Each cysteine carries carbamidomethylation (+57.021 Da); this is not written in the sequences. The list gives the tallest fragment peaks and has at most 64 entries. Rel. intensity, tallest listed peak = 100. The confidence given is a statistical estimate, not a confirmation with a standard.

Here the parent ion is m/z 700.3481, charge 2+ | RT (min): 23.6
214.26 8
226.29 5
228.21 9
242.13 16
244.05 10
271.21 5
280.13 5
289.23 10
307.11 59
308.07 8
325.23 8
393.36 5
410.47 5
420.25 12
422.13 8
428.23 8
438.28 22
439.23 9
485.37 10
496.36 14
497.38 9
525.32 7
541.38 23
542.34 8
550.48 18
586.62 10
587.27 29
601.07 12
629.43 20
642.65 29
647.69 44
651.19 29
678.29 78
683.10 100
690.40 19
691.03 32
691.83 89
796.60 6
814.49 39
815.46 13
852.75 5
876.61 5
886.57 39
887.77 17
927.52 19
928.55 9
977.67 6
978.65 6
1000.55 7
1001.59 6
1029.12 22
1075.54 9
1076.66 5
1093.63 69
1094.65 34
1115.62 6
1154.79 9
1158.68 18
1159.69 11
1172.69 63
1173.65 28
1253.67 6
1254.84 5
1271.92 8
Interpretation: VQGSTLTYKDCK
Estimated confidence: secure
Modified residues: only the fixed ones
Formula: C59H98N16O21S
Matched intensity: 42%
Residues whose order the peaks leave open: S4-T5, T7-Y8
Assigned peaks:
214.26 8 ?
226.29 5 ?
228.21 9 b2
242.13 16 ?
244.05 10 ?
271.21 5 ?
280.13 5 ?
289.23 10 y2-18
307.11 59 y2
308.07 8 ?
325.23 8 ?
393.36 5 ?
410.47 5 ?
420.25 12 ?
422.13 8 y3
428.23 8 ?
438.28 22 ?
439.23 9 ?
485.37 10 ?
496.36 14 ?
497.38 9 ?
525.32 7 ?
541.38 23 ?
542.34 8 ?
550.48 18 y4
586.62 10 ?
587.27 29 ?
601.07 12 ?
629.43 20 ?
642.65 29 ?
647.69 44 ?
651.19 29 y11^2+
678.29 78 ?
683.10 100 ?
690.40 19 ?
691.03 32 ?
691.83 89 precursor-18^2+
796.60 6 y6-18
814.49 39 y6
815.46 13 y6 M+1
852.75 5 ?
876.61 5 ?
886.57 39 ?
887.77 17 ?
927.52 19 y7
928.55 9 y7 M+1
977.67 6 ?
978.65 6 b9
1000.55 7 ?
1001.59 6 ?
1029.12 22 ?
1075.54 9 b10-18
1076.66 5 ?
1093.63 69 b10
1094.65 34 b10 M+1
1115.62 6 y9
1154.79 9 ?
1158.68 18 ?
1159.69 11 ?
1172.69 63 y10
1173.65 28 y10 M+1
1253.67 6 b11
1254.84 5 b11 M+1
1271.92 8 ?

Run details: The runs appear to be MaxQuant result tables from an Orbitrap Elite acquisition labelled 'Sol', possibly a soluble fraction, numbered 2 to 6. Digestion of the proteins employed trypsin. Fragment m/z values are accurate only to about 0.5.